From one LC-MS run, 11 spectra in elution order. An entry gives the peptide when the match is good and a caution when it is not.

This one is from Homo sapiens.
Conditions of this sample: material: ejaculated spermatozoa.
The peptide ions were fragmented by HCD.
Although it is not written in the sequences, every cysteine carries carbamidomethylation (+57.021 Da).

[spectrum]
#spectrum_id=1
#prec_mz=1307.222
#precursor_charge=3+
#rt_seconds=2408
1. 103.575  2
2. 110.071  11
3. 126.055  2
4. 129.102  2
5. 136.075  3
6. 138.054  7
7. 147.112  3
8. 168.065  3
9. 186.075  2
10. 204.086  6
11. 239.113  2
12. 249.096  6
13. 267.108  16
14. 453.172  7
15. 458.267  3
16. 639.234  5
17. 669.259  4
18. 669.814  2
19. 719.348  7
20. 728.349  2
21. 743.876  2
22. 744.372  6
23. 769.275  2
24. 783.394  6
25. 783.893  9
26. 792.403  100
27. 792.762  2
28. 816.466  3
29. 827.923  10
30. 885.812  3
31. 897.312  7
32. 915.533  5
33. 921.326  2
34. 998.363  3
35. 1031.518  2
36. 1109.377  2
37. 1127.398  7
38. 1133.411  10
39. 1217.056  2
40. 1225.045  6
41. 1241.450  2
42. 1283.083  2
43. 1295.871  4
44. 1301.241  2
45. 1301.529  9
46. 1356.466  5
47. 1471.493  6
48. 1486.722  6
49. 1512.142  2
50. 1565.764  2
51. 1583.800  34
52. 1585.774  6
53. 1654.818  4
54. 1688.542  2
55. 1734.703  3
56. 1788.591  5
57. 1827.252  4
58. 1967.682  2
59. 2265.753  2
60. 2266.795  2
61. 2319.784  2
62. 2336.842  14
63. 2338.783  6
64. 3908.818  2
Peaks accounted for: 147.11 [y1 +K], 816.47 [y7], 915.53 [y8 +V], 458.27 [y8++], 1486.72 [y13], 743.88 [y13++], 1583.80 [y14 +P], 792.40 [y14++], 1654.82 [y15 +A], 827.92 [y15++], 1512.14 [y27++], 1827.25 [y33++], 267.11 [b2 +HE], 453.17 [b4 +GE], 639.23 [b6 +GE], 897.31 [b8 +EE], 998.36 [b9 +T], 1127.40 [b10 +E], 1241.45 [b11 +N], 1356.47 [b12 +N[+0.9840]], 1471.49 [b13 +D], 1133.41 [b20++], 2336.84 [b21 +A], 129.10 [y1-H2O], 1565.76 [y14-H2O], 783.39 [y14-H2O++], 783.89 [y14-NH3++], 249.10 [b2-H2O], 885.81 [b16-H2O++], 921.33 [b17-H2O++], 2319.78 [b21-NH3], 239.11 [a2], 1301.53 [precursor-NH3+++], 110.07 [imm. H], 136.08 [imm. Y]
Top hit: HEGEGEEETENN[+0.9840]DSETAENYAPPETEDVSNRNVVK
Reliability: 85%
Also possible: something unlisted (15%)
Theoretical neutral mass: 3918.6424 Da | Intensity explained: 77% | Bonds covered: 15 of 34 | Protein: Sperm acrosome membrane-associated protein 1 (SPACA1, Q9HBV2)

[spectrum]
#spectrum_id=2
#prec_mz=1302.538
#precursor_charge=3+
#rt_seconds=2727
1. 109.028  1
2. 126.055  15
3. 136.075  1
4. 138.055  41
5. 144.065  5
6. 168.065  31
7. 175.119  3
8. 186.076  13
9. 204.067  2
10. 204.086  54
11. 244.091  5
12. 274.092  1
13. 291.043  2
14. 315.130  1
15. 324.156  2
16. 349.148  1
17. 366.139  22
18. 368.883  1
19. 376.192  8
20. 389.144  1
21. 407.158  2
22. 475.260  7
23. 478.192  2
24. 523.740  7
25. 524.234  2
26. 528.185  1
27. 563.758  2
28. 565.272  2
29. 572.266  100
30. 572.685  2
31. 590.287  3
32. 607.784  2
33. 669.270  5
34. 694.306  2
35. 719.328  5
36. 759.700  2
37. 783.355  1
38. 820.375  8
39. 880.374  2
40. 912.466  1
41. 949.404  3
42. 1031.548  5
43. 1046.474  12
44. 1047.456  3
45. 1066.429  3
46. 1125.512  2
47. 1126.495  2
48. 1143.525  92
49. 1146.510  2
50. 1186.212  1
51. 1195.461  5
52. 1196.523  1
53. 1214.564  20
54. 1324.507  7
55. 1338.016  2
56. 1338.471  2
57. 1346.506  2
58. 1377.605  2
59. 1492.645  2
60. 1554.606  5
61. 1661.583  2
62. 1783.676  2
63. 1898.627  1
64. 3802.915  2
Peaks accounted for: 175.12 [y1 +R], 376.19 [y3 +SN], 475.26 [y4 +V], 590.29 [y5 +D], 719.33 [y6 +E], 820.38 [y7 +T], 949.40 [y8 +E], 1046.47 [y9 +P], 523.74 [y9++], 1143.53 [y10 +P], 572.27 [y10++], 1214.56 [y11 +A], 607.78 [y11++], 1377.61 [y12 +Y], 244.09 [b3 +DAG], 565.27 [b6 +LAH], 694.31 [b7 +E], 880.37 [b9 +GE], 1066.43 [b11 +GE], 1324.51 [b13 +EE], 1554.61 [b15 +TE], 1346.51 [b25++], 1125.51 [y10-H2O], 1126.50 [y10-NH3], 563.76 [y10-NH3++], 1338.02 [b25-NH3++], 315.13 [internal-AEN], 324.16 [internal-PPE], 349.15 [internal-NYA], 478.19 [internal-AENY], 669.27 [internal-PPETED], 136.08 [imm. Y]
Top hit: DAGLAHEGEGEEETENNDSETAENYAPPETEDVSNR
Reliability: 98%
Also possible: -
Theoretical neutral mass: 3904.5903 Da | Intensity explained: 58% | Bonds covered: 18 of 35 | Protein: Sperm acrosome membrane-associated protein 1 (SPACA1, Q9HBV2)

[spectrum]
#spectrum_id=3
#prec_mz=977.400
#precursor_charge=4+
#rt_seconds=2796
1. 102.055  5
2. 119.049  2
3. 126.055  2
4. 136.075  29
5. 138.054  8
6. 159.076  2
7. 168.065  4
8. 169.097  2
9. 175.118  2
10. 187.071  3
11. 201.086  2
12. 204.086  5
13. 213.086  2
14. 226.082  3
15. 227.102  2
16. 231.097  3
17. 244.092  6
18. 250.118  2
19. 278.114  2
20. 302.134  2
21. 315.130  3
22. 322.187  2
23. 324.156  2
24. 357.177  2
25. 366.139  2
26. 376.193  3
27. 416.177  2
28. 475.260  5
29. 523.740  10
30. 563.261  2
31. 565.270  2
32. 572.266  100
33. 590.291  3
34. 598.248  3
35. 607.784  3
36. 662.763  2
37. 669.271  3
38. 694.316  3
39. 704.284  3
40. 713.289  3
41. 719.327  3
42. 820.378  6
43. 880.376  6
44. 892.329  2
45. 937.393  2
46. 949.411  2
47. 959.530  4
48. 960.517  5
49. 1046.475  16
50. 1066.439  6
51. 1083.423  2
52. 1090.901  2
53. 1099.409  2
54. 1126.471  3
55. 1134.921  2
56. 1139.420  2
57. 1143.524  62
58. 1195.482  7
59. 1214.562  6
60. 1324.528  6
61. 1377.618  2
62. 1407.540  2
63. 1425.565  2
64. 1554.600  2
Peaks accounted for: 175.12 [y1 +R], 376.19 [y3 +SN], 475.26 [y4 +V], 590.29 [y5 +D], 719.33 [y6 +E], 820.38 [y7 +T], 949.41 [y8 +E], 1046.48 [y9 +P], 523.74 [y9++], 1143.52 [y10 +P], 572.27 [y10++], 1214.56 [y11 +A], 607.78 [y11++], 1377.62 [y12 +Y], 187.07 [b2 +DA], 244.09 [b3 +G], 357.18 [b4 +L], 565.27 [b6 +AH], 694.32 [b7 +E], 880.38 [b9 +GE], 937.39 [b10 +G], 1066.44 [b11 +E], 1195.48 [b12 +E], 598.25 [b12++], 1324.53 [b13 +E], 662.76 [b13++], 1425.57 [b14 +T], 713.29 [b14++], 1554.60 [b15 +E], 563.26 [y10-H2O++], 226.08 [b3-H2O], 704.28 [b14-H2O++], 1099.41 [b21-H2O++], 1134.92 [b22-H2O++], 159.08 [a2], 169.10 [internal-AP], 201.09 [internal-AE], 213.09 [internal-ET-H2O], 227.10 [internal-PE], 231.10 [internal-ET], 250.12 [internal-NY-CO], 278.11 [internal-NY], 302.13 [internal-ETA], 315.13 [internal-AEN], 322.19 [internal-LAH], 324.16 [internal-PPE], 416.18 [internal-TAEN], 669.27 [internal-PPETED], 102.06 [imm. E], 136.08 [imm. Y]
Top hit: DAGLAHEGEGEEETENN[+0.9840]DSETAENYAPPETEDVSNR
Reliability: 40%
Also possible: DAGLAHEGEGEEETEN[+0.9840]NDSETAENYAPPETEDVSNR (30%); DAGLAHEGEGEEETENNDSETAEN[+0.9840]YAPPETEDVSNR (25%)
Protein: Sperm acrosome membrane-associated protein 1 (SPACA1, Q9HBV2)

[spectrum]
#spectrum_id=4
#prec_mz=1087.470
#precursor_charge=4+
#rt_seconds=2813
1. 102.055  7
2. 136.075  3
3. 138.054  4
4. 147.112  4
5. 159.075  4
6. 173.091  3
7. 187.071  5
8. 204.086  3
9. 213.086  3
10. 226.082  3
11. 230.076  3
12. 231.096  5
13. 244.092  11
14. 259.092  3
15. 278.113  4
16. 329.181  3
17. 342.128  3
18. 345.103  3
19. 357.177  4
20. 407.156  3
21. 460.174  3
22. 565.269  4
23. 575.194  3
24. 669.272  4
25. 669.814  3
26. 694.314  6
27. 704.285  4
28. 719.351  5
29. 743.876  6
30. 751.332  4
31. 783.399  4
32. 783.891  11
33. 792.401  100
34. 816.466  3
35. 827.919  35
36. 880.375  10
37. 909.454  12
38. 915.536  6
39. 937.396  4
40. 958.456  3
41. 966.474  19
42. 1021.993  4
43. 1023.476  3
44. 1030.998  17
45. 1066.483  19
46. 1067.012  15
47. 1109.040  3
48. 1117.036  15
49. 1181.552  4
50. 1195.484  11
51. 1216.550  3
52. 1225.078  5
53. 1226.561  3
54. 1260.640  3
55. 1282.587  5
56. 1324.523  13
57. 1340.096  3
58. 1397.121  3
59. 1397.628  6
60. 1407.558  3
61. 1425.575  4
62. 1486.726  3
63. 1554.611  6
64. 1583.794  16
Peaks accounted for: 147.11 [y1 +K], 816.47 [y7], 915.54 [y8 +V], 1260.64 [y11 +TED], 743.88 [y13++ +PE], 1583.79 [y14 +P], 792.40 [y14++], 827.92 [y15++ +A], 909.45 [y16++ +Y], 966.47 [y17++ +N], 1031.00 [y18++ +E], 1117.04 [y20++ +TA], 1181.55 [y21++ +E], 1225.08 [y22++ +S], 1282.59 [y23++ +D], 1340.10 [y24++ +N[+0.9840]], 1397.12 [y25++ +N], 187.07 [b2 +DA], 244.09 [b3 +G], 357.18 [b4 +L], 565.27 [b6 +AH], 694.31 [b7 +E], 751.33 [b8 +G], 880.38 [b9 +E], 937.40 [b10 +G], 1195.48 [b12 +EE], 1324.52 [b13 +E], 1425.58 [b14 +T], 1554.61 [b15 +E], 783.40 [y14-H2O++], 783.89 [y14-NH3++], 1021.99 [y18-H2O++], 1216.55 [y22-NH3++], 226.08 [b3-H2O], 1407.56 [b14-H2O], 704.29 [b14-H2O++], 159.08 [a2], 329.18 [a4], 173.09 [internal-TA], 213.09 [internal-ET-H2O], 230.08 [internal-NN[+0.9840]], 231.10 [internal-ET], 259.09 [internal-EE], 278.11 [internal-NY], 345.10 [internal-NN[+0.9840]D], 407.16 [internal-ENY], 669.27 [internal-PPETED], 102.06 [imm. E], 136.08 [imm. Y], 1397.63 [y25++ iso1]
Top hit: DAGLAHEGEGEEETENN[+0.9840]DSETAENYAPPETEDVSNRNVVK
Reliability: 85%
Also possible: DAGLAHEGEGEEETEN[+0.9840]NDSETAENYAPPETEDVSNRNVVK (15%)
Theoretical neutral mass: 4345.8491 Da | Intensity explained: 85% | Bonds covered: 27 of 39 | Protein: Sperm acrosome membrane-associated protein 1 (SPACA1, Q9HBV2)

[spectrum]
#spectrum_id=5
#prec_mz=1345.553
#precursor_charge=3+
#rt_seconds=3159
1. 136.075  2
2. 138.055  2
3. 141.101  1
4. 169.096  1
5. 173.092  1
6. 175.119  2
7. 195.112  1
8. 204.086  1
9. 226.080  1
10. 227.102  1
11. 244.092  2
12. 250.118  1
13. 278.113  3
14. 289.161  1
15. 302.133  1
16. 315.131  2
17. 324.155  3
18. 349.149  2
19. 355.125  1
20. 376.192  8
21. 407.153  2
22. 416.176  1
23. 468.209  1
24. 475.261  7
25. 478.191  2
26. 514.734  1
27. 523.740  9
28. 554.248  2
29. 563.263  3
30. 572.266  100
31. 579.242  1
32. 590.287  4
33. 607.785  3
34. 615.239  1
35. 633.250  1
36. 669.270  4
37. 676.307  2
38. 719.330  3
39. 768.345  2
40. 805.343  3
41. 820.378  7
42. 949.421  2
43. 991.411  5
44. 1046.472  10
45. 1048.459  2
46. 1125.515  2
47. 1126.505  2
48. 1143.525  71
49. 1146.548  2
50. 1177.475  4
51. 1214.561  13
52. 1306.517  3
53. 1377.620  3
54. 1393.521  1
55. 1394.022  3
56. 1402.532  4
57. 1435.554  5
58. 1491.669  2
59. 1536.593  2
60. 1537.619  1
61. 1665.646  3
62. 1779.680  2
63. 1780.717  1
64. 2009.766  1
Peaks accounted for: 175.12 [y1 +R], 289.16 [y2 +N], 376.19 [y3 +S], 475.26 [y4 +V], 590.29 [y5 +D], 719.33 [y6 +E], 820.38 [y7 +T], 949.42 [y8 +E], 1046.47 [y9 +P], 523.74 [y9++], 1143.53 [y10 +P], 572.27 [y10++], 1214.56 [y11 +A], 607.79 [y11++], 1377.62 [y12 +Y], 1491.67 [y13 +N], 244.09 [b2 +QD], 315.13 [b3 +A], 514.73 [y9-H2O++], 1125.52 [y10-H2O], 1126.51 [y10-NH3], 563.26 [y10-H2O++], 226.08 [b2-H2O], 355.13 [b4-NH3], 468.21 [b5-NH3], 676.31 [b7-NH3], 805.34 [b8-NH3], 991.41 [b10-NH3], 1177.48 [b12-NH3], 1306.52 [b13-NH3], 1435.55 [b14-NH3], 1536.59 [b15-NH3], 1665.65 [b16-NH3], 1779.68 [b17-NH3], 1402.53 [b26-NH3++], 141.10 [internal-AP-CO], 169.10 [internal-AP], 173.09 [internal-TA], 195.11 [internal-PP], 227.10 [internal-PE], 250.12 [internal-NY-CO], 278.11 [internal-NY], 302.13 [internal-ETA], 324.16 [internal-PPE], 349.15 [internal-NYA], 407.15 [internal-ENY], 416.18 [internal-TAEN], 478.19 [internal-AENY], 554.25 [internal-PPETE], 669.27 [internal-PPETED], 136.08 [imm. Y]
Top hit: QDAGLAHEGEGEEETENN[+0.9840]DSETAENYAPPETEDVSNR
Reliability: 35%
Also possible: QDAGLAHEGEGEEETEN[+0.9840]NDSETAENYAPPETEDVSNR (35%); QDAGLAHEGEGEEETENNDSETAENYAPPETEDVSNR picked at isotope +1 (15%); something unlisted (15%)
Protein: Sperm acrosome membrane-associated protein 1 (SPACA1, Q9HBV2)

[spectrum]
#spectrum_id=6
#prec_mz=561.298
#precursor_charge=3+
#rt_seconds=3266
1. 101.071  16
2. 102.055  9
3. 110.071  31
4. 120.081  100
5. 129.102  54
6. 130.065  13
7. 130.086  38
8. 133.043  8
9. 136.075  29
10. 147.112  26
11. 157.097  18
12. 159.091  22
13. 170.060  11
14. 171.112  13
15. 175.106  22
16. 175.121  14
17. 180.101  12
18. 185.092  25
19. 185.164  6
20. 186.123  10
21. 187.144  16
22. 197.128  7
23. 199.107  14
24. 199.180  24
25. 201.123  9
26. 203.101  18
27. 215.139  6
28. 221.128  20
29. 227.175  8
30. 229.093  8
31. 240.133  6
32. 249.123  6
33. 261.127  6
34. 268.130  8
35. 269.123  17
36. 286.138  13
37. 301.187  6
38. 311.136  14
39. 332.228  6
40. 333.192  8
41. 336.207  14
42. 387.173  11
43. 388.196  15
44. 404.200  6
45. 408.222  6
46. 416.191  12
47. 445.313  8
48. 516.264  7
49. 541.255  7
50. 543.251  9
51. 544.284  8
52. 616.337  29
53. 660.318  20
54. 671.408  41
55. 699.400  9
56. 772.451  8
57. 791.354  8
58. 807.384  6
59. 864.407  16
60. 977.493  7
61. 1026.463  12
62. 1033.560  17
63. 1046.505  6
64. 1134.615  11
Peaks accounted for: 147.11 [y1 +K], 332.23 [y3 +GK], 445.31 [y4 +I], 671.41 [y6 +PE], 336.21 [y6++], 772.45 [y7 +T], 1033.56 [y10 +GGF], 1134.62 [y11 +T], 616.34 [y12++ +P], 203.10 [b2 +TT], 129.10 [y1-H2O], 130.09 [y1-NH3], 185.09 [b2-H2O], 286.14 [b3-H2O], 175.11 [a2], 102.06 [imm. E], 120.08 [imm. F]
Top hit: TTTFPTGGFTPEIGKK
Reliability: 99%
Also possible: -
Theoretical neutral mass: 1680.8723 Da | Intensity explained: 44% | Bonds covered: 9 of 15 | Protein: Sperm equatorial segment protein 1 (SPESP1, Q6UW49)

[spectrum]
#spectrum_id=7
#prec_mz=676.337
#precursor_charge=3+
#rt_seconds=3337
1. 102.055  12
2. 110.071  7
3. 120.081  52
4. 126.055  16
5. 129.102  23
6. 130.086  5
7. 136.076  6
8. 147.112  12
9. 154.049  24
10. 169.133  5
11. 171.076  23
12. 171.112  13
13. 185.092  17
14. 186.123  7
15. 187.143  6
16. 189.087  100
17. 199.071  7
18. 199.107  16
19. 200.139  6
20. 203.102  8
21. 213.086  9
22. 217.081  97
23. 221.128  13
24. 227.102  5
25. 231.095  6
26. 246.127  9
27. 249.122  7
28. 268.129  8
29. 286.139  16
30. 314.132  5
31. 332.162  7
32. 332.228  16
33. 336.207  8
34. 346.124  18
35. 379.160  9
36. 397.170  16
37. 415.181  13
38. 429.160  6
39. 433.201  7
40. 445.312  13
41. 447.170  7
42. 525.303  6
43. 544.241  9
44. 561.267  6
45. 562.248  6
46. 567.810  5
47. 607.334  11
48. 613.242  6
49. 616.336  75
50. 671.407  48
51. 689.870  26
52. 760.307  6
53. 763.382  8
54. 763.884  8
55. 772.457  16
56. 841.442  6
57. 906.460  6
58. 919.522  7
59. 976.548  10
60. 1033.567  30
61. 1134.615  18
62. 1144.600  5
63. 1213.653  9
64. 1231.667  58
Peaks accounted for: 147.11 [y1 +K], 332.23 [y3 +GK], 445.31 [y4 +I], 671.41 [y6 +PE], 336.21 [y6++], 772.46 [y7 +T], 919.52 [y8 +F], 976.55 [y9 +G], 1033.57 [y10 +G], 1134.62 [y11 +T], 567.81 [y11++], 1231.67 [y12 +P], 616.34 [y12++], 689.87 [y13++ +F], 841.44 [y16++ +TTT], 217.08 [b2 +SE], 346.12 [b3 +E], 447.17 [b4 +T], 129.10 [y1-H2O], 130.09 [y1-NH3], 1213.65 [y12-H2O], 607.33 [y12-H2O++], 199.07 [b2-H2O], 429.16 [b4-H2O], 189.09 [a2], 171.11 [internal-IG], 185.09 [internal-TT-H2O], 186.12 [internal-GK], 199.11 [internal-PT], 203.10 [internal-TT], 213.09 [internal-ET-H2O], 221.13 [internal-TF-CO], 227.10 [internal-PE], 231.10 [internal-ET], 249.12 [internal-TF], 525.30 [internal-PEIGK], 561.27 [internal-PTGGFT], 102.06 [imm. E], 120.08 [imm. F]
Top hit: SEETTTFPTGGFTPEIGKK
Reliability: 99%
Also possible: -
Theoretical neutral mass: 2025.9895 Da | Intensity explained: 77% | Bonds covered: 14 of 18 | Protein: Sperm equatorial segment protein 1 (SPESP1, Q6UW49)

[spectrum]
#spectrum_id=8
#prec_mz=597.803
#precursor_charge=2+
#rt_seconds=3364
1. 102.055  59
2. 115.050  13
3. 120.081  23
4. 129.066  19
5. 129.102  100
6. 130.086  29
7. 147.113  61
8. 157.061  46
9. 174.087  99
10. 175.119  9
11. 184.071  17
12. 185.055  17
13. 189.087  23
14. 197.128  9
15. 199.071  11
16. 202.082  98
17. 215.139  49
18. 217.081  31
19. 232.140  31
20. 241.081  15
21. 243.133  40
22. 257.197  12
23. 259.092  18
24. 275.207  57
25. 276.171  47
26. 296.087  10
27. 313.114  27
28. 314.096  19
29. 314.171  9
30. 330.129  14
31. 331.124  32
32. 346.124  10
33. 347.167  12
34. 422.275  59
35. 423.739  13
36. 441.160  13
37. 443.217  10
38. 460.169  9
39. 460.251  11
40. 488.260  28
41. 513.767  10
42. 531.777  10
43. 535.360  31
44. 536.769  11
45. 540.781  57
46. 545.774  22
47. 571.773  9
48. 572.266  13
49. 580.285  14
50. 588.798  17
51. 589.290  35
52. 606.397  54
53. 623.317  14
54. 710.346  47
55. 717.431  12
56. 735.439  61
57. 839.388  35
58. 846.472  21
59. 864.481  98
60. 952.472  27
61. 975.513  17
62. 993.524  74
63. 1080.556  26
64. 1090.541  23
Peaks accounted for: 147.11 [y1 +K], 275.21 [y2 +K], 422.28 [y3 +F], 535.36 [y4 +L], 606.40 [y5 +A], 735.44 [y6 +E], 864.48 [y7 +E], 993.52 [y8 +E], 1080.56 [y9 +S], 540.78 [y9++], 202.08 [b2 +NS], 331.12 [b3 +E], 460.17 [b4 +E], 129.10 [y1-H2O], 130.09 [y1-NH3], 257.20 [y2-H2O], 717.43 [y6-H2O], 846.47 [y7-H2O], 423.74 [y7-H2O++], 975.51 [y8-H2O], 488.26 [y8-H2O++], 531.78 [y9-H2O++], 184.07 [b2-H2O], 185.06 [b2-NH3], 313.11 [b3-H2O], 314.10 [b3-NH3], 174.09 [a2], 588.80 [precursor-H2O++], 589.29 [precursor-NH3++], 189.09 [internal-SE-CO], 199.07 [internal-SE-H2O], 217.08 [internal-SE], 241.08 [internal-EE-H2O], 259.09 [internal-EE], 276.17 [internal-FK], 314.17 [internal-EAL], 330.13 [internal-EEA], 346.12 [internal-SEE], 102.06 [imm. E], 120.08 [imm. F]
Top hit: NSEEEALFKK
Reliability: 99%
Also possible: -
Theoretical neutral mass: 1193.5928 Da | Intensity explained: 74% | Bonds covered: 9 of 9 | Protein: L-lactate dehydrogenase C chain (LDHC, P07864)

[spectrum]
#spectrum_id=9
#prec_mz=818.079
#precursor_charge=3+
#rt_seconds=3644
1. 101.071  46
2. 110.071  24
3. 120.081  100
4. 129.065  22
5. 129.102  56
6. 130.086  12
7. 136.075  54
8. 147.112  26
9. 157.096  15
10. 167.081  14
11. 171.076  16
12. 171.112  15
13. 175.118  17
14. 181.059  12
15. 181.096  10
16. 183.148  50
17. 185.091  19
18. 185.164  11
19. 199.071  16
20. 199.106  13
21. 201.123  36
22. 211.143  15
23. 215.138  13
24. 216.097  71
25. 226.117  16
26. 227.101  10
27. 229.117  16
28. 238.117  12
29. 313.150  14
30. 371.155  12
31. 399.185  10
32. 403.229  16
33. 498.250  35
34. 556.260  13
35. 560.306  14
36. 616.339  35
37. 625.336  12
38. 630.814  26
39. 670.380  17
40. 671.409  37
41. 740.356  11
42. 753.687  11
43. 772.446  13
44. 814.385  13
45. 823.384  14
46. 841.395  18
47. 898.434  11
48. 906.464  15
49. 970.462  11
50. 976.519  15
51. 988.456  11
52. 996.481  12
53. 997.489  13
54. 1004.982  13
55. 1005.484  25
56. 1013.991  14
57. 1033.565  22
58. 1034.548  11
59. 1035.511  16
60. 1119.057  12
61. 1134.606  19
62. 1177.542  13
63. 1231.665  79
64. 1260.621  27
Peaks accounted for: 147.11 [y1 +K], 671.41 [y6], 772.45 [y7 +T], 1033.57 [y10 +GGF], 1134.61 [y11 +T], 1231.67 [y12 +P], 616.34 [y12++], 1013.99 [y19++], 1119.06 [y21++ +PI], 216.10 [b2 +TN], 313.15 [b3 +P], 129.10 [y1-H2O], 130.09 [y1-NH3], 1004.98 [y19-H2O++], 1005.48 [y19-NH3++], 199.07 [b2-NH3], 556.26 [internal-PISEE], 120.08 [imm. F]
Top hit: TNPISEETTTFPTGGFTPEIGKK
Reliability: 90%
Also possible: -
Theoretical neutral mass: 2451.2169 Da | Intensity explained: 41% | Bonds covered: 9 of 22 | Protein: Sperm equatorial segment protein 1 (SPESP1, Q6UW49)

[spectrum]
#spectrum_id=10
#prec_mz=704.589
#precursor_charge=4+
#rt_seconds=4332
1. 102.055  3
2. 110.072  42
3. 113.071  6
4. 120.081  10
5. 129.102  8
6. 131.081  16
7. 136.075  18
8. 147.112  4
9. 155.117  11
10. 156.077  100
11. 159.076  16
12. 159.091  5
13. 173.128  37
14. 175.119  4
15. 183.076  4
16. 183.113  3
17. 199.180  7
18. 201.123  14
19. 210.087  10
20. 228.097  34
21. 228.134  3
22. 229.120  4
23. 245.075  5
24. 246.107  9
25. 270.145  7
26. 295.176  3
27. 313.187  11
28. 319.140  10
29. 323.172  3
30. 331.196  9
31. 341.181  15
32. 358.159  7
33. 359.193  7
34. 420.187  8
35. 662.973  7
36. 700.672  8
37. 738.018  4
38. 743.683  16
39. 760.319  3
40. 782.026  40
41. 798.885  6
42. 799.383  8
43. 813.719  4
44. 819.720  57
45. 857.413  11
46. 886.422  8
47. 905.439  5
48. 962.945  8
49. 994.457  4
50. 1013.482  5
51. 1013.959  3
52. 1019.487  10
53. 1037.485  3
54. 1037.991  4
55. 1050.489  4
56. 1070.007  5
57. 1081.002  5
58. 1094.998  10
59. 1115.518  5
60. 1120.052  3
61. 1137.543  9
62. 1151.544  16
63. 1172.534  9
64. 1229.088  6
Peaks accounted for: 156.08 [y1 +H], 319.14 [y2 +Y], 420.19 [y3 +T], 760.32 [y6 +PQD], 798.89 [y12++], 662.97 [y15+++ +FQD], 1050.49 [y16++ +L], 700.67 [y16+++], 743.68 [y17+++ +E], 1172.53 [y18++ +D], 782.03 [y18+++], 1229.09 [y19++ +I], 819.72 [y19+++], 857.41 [y20+++ +I], 886.42 [y21+++ +S], 159.08 [b2 +AS], 246.11 [b3 +S], 359.19 [b4 +I], 799.38 [b20+++], 228.10 [b3-H2O], 341.18 [b4-H2O], 131.08 [a2], 331.20 [a4], 173.13 [internal-SI-CO], 183.11 [internal-SI-H2O], 201.12 [internal-SI], 229.12 [internal-ID], 245.08 [internal-DE], 358.16 [internal-IDE], 102.06 [imm. E], 110.07 [imm. H], 120.08 [imm. F], 136.08 [imm. Y]
Top hit: ASSIIDELFQDRFFTREPQDTYH
Reliability: 99%
Also possible: -
Theoretical neutral mass: 2814.3249 Da | Intensity explained: 74% | Bonds covered: 12 of 22 | Protein: Clusterin (CLU, P10909)

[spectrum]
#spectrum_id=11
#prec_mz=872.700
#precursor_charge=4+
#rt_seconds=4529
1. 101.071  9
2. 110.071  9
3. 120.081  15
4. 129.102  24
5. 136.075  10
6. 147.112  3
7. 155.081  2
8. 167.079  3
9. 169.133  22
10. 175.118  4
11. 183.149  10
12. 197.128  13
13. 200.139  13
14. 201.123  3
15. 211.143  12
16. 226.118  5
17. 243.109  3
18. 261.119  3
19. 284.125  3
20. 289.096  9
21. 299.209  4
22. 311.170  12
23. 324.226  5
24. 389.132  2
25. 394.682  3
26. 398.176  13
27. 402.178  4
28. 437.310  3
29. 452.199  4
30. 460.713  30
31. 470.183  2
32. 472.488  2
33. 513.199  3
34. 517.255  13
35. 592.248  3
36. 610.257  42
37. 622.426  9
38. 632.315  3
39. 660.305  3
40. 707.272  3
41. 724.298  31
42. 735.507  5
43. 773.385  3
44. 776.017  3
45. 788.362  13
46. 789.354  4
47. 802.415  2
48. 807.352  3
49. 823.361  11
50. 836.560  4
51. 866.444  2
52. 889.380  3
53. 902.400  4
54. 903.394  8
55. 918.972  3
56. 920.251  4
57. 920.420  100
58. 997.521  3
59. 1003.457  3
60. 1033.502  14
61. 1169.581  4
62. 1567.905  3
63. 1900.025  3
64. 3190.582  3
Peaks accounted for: 261.12 [y2 +QN], 398.18 [y3 +H], 513.20 [y4 +D], 610.26 [y5 +P], 724.30 [y6 +N], 823.36 [y7 +V], 920.42 [y8 +P], 460.71 [y8++], 1033.50 [y9 +L], 517.26 [y9++], 200.14 [b2 +AK], 299.21 [b3 +V], 622.43 [b6 +PII], 735.51 [b7 +I], 836.56 [b8 +T], 243.11 [y2-H2O], 592.25 [y5-H2O], 707.27 [y6-NH3], 902.40 [y8-H2O], 903.39 [y8-NH3], 452.20 [y8-NH3++], 169.13 [internal-VP-CO], 183.15 [internal-PI-CO], 197.13 [internal-VP], 201.12 [internal-LS], 211.14 [internal-PI], 289.10 [internal-CQ], 311.17 [internal-PVN], 324.23 [internal-PII], 389.13 [internal-SEDG], 402.18 [internal-ICQ], 437.31 [internal-PIII], 660.31 [internal-PVNPDH], 101.07 [imm. Q], 110.07 [imm. H]
Top hit: AKVPIIITSASVDSAICQLSEDGVLPVNPDHQN
Reliability: 90%
Also possible: -
Theoretical neutral mass: 3486.7664 Da | Intensity explained: 76% | Bonds covered: 13 of 32 | Protein: Arrestin domain-containing protein 5 (ARRDC5, A6NEK1)